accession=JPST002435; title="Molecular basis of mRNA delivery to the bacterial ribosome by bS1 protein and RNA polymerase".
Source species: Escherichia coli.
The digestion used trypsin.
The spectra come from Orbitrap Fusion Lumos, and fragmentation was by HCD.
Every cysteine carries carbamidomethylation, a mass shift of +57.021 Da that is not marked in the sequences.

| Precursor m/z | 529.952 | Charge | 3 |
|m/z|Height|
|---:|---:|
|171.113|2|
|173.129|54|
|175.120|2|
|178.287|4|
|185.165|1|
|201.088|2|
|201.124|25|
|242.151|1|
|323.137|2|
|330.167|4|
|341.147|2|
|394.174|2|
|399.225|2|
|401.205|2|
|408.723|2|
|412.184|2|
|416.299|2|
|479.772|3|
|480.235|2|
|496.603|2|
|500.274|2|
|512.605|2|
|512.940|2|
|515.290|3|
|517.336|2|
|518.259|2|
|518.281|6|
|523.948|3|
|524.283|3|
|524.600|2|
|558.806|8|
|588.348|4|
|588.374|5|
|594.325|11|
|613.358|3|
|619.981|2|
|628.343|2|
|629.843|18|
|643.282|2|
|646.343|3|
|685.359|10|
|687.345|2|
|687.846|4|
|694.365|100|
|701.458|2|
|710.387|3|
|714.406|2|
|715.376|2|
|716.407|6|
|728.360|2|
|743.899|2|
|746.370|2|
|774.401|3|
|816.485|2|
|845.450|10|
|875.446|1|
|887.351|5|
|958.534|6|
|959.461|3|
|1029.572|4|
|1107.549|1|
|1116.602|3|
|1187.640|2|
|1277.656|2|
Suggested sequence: TVEAASALEQGDLKR (0.99)
Theoretical neutral mass: 1586.8264 Da; Bond coverage: 12 of 14; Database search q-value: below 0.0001; Protein: Galactokinase (galK, P0A6T4); Position in protein: 275-289; Order not shown by the fragments: G11-D12, L13-K14
Interpreted peaks:
173.13	a2
175.12	y1
201.09	internal EA
201.12	b2
330.17	b3
401.21	b4
416.30	y3
479.77	y8^2
515.29	y9^2
523.95	precursor-18^3
524.28	precursor-18^3 13C
558.81	y10^2
588.35	y5
594.33	y11^2
629.84	y12^2
685.36	y13-18^2
694.37	y13^2
716.41	y6
743.90	y14^2
845.45	y7
958.53	y8
1029.57	y9
1116.60	y10
1187.64	y11